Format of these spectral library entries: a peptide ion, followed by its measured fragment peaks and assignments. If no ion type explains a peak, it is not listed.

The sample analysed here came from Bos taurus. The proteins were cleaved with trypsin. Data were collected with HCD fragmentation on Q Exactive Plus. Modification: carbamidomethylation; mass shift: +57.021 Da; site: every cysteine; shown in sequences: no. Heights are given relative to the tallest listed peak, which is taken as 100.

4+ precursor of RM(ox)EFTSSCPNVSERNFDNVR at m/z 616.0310
120.0808 12 immonium F
133.0429 16 immonium C(cam)
175.1194 5 y1
212.1028 5 int. PN
341.1551 4 b5++
375.6641 10 b6-H2O++
388.2296 13 y3
433.1833 3 b3
482.9061 13 y12+++
568.7751 6 y9++
618.3124 4 y10++
675.3329 10 y11++
675.8326 11 y11++ isotope
681.3011 7 b5
715.3452 17 y12-NH3++
723.8585 100 y12++
768.3380 11 b6
803.8725 10 y13++
837.3548 6 b7-H2O
847.3848 6 y14++
Probability: 99%